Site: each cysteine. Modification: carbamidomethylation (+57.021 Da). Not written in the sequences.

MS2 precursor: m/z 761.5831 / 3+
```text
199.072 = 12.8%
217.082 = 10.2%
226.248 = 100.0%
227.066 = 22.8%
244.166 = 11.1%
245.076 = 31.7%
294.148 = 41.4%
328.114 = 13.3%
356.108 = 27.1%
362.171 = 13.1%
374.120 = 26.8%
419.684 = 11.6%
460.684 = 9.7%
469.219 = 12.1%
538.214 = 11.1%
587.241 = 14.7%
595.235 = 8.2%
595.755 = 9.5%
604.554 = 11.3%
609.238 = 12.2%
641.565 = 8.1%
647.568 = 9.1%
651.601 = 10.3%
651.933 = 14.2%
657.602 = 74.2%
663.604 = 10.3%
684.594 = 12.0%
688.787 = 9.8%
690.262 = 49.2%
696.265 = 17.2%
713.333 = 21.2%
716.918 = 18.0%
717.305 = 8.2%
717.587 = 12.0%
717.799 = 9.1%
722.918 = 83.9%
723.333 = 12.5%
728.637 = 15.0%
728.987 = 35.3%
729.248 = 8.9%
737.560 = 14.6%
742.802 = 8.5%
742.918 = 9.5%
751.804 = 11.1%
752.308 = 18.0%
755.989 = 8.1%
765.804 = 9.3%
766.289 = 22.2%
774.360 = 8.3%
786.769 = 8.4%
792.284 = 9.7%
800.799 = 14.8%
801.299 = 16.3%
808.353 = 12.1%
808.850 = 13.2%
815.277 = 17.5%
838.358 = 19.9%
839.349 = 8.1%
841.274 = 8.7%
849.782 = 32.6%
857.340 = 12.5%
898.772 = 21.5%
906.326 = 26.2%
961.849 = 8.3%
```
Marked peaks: a2+ at 217.082, b2-H2O+ at 227.066, b2+ at 245.076, y2+ at 294.148, b3-H2O+ at 356.108, y6++ at 362.171, b3+ at 374.120, y7++ at 419.684, y8++ at 469.219, y6+ at 723.333, y14-H3PO4++ at 766.289, y7-CH4SO+ at 774.360, y13++ at 786.769, y14++ at 815.277, y7+ at 838.358, y15-H3PO4++ at 849.782, y15++ at 898.772, y16-H3PO4++ at 906.326
ID: EDELS[+79.9663]GGES[+79.9663]S[+79.9663]DVDADKDM[+15.9949]K
ID confidence: 98%
PTMs: phosphorylation on S5, phosphorylation on S9, phosphorylation on S10 and oxidation on M18; Elemental formula: C79H130N21O49P3S; Precursor error: +0.7 ppm; Share of listed intensity explained: 31%; Bond coverage: 9 of 18; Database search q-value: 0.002

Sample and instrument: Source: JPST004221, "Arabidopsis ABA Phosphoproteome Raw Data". Species: Arabidopsis thaliana. The digestion used trypsin. For these measurements the instrument was Q Exactive and fragmentation was done by HCD.